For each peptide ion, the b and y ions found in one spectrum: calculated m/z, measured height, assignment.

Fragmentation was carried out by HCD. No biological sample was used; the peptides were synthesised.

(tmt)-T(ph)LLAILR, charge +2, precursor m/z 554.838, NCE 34
175.119 100 y1
288.203 15 y2
401.287 21 y3
411.184 40 b1
472.324 45 y4
524.268 6 b2
585.408 35 y5
637.352 23 b3
698.492 59 y6
708.389 35 b4
821.474 39 b5
934.558 13 b6

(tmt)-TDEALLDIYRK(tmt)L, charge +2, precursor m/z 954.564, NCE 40
331.218 25 b1
446.245 94 b2
489.360 27 y2
575.287 59 b3
646.325 64 b4
731.945 20 y10++
759.409 37 b5
808.524 33 y4
872.493 23 b6
921.608 100 y5
987.520 69 b7
1036.635 10 y6
1100.604 15 b8
1149.719 19 y7
1333.840 21 y9
1462.883 16 y10

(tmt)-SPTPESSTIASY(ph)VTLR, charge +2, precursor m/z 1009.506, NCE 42
175.119 74 y1
288.203 22 y2
317.202 100 b1
389.251 15 y3
414.255 3 b2
488.319 13 y4
515.303 41 b3
731.349 6 y5
741.398 14 b5
818.381 11 y6
828.430 7 b6
889.418 25 y7
915.462 5 b7
1002.502 10 y8
1016.510 14 b8
1103.550 8 y9
1129.594 6 b9
1190.582 5 y10
1200.631 4 b10
1277.614 11 y11
1503.709 13 y13
1701.809 5 y15

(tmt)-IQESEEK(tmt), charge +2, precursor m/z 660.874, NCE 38
343.254 100 b1
376.276 90 y1
471.313 40 b2
505.318 50 y2
600.355 50 b3
634.361 10 y3
687.387 10 b4
721.393 40 y4
816.430 20 b5
850.436 40 y5
945.473 30 b6
978.494 70 y6

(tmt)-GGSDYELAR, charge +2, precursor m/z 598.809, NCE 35
175.119 95 y1
246.156 8 y2
287.192 9 b1
344.213 4 b2
359.240 45 y3
431.245 5 b3
488.283 3 y4
546.272 100 b4
651.346 58 y5
709.335 17 b5
766.373 2 y6
838.378 48 b6
853.405 1 y7
910.427 3 y8
951.462 13 b7
1022.499 10 b8

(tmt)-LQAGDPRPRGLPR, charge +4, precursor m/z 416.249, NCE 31
316.867 100 y8+++
343.254 3 b1
348.219 4 y6++
471.313 2 b2
474.796 1 y8++
714.398 25 b5

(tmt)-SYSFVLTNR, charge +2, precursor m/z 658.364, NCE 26
175.119 77 y1
289.162 10 y2
317.202 41 b1
390.210 14 y3
480.266 22 b2
503.294 16 y4
567.298 24 b3
602.362 11 y5
714.366 56 b4
749.430 15 y6
813.434 100 b5
836.462 31 y7
926.518 64 b6
999.526 44 y8
1027.566 30 b7
1141.609 31 b8

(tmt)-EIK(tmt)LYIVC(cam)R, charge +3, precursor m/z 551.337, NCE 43
175.119 62 y1
335.150 8 y2
359.213 38 b1
415.281 34 b3++
434.218 13 y3
471.823 60 b4++
547.302 11 y4
553.355 100 b5++
590.857 8 y7++
609.897 31 b6++
647.399 12 y8++
659.431 9 b7++
710.365 16 y5
823.449 10 y6